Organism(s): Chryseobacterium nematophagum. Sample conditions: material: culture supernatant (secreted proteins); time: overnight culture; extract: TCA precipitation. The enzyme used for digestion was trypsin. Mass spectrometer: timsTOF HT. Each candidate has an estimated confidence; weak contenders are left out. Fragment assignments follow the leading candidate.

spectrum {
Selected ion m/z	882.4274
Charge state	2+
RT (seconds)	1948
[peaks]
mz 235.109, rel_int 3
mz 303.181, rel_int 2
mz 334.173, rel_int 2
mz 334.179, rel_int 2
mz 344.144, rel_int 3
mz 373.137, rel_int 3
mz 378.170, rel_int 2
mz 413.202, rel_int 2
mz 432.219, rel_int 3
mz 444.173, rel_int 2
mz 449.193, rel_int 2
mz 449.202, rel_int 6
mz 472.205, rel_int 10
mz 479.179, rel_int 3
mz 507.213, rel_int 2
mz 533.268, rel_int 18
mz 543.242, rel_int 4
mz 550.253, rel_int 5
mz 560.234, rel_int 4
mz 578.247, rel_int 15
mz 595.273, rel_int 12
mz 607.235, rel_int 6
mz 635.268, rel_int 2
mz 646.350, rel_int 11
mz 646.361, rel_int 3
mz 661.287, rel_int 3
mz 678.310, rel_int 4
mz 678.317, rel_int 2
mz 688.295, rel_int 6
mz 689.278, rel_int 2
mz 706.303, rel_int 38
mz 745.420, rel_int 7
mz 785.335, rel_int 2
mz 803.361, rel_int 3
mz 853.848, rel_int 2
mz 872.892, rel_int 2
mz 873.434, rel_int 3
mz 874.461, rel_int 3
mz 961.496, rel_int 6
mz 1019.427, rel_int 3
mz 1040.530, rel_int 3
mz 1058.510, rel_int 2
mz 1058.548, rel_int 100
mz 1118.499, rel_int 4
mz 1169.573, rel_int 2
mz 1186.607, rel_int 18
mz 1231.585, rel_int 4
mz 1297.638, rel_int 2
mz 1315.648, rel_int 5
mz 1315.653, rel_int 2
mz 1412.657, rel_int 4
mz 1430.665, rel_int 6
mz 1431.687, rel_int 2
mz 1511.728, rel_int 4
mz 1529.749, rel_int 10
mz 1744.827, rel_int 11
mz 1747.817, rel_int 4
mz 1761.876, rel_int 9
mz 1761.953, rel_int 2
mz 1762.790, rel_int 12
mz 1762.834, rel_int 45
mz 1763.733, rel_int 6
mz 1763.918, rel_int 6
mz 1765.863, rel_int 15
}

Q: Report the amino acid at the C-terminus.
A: Arginine (R)

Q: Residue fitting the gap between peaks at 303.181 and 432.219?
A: The observed gap, 129.038, agrees with the residue mass of glutamate (E), 129.043.

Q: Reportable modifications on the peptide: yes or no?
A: No modifications to list.

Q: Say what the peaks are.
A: 303.181 (y2), 432.219 (y3), 533.268 (y4), 646.350 (y5), 745.420 (y6), 874.461 (y7), 961.496 (y8), 1058.548 (y9), 1186.607 (y10), 1315.648 (y11), 1430.665 (y12), 1529.749 (y13), 235.109 (b2), 334.179 (b3), 449.202 (b4), 578.247 (b5), 706.303 (b6), 803.361 (b7), 1019.427 (b9), 1118.499 (b10), 1231.585 (b11), 1040.530 (y9-H2O), 1169.573 (y10-NH3), 1297.638 (y11-H2O), 1412.657 (y12-H2O), 1511.728 (y13-H2O), 560.234 (b5-H2O), 688.295 (b6-H2O), 689.278 (b6-NH3), 785.335 (b7-H2O), 550.253 (a5), 678.310 (a6), 873.434 (precursor-H2O²⁺), 344.144 (internal VDE), 373.137 (internal DEQ), 413.202 (internal PSEV), 472.205 (internal VDEQ)

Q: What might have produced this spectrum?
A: AYVDEQPSEVITEQR
How sure: confident